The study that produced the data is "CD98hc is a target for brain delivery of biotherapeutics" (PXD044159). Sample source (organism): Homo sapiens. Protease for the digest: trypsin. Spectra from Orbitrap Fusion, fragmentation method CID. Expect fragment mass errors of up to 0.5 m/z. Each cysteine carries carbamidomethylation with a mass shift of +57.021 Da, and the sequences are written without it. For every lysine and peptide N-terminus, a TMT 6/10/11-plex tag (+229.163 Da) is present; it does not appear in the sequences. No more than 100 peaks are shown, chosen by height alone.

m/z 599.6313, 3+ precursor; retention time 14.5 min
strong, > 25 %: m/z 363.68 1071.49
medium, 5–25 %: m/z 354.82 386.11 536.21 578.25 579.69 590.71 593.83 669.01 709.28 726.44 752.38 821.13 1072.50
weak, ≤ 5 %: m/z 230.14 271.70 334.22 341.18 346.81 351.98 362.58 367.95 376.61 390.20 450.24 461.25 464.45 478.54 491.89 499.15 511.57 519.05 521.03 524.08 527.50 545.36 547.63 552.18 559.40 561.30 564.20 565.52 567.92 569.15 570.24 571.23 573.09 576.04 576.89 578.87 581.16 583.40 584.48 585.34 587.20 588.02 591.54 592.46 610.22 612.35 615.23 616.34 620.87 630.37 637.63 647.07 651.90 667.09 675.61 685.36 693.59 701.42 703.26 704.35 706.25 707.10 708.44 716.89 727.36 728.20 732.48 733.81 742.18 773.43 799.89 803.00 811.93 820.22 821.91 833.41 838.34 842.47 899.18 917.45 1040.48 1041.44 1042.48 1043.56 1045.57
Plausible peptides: {"CAPGHFGDPSRPGGR": "99%"}
Modified residues: only the fixed ones; Error: -1.0 ppm; Protein: Laminin subunit beta-2 (LAMB2, P55268); Position in protein: 968-982; Species: Homo sapiens
Peaks accounted for: 386.11 -> y4; 726.44 -> y7; 363.68 -> y7^2; 669.01 -> y13^2; 704.35 -> y14^2; 390.20 -> b1; 461.25 -> b2; 615.23 -> b4; 752.38 -> b5; 1071.49 -> b8; 536.21 -> b8^2; 706.25 -> b11^2; 811.93 -> b14^2; 612.35 -> y6-NH3; 708.44 -> y7-H2O; 354.82 -> y7-H2O^2; 593.83 -> prec-H2O^3; 727.36 -> y7+i; 1072.50 -> b8+i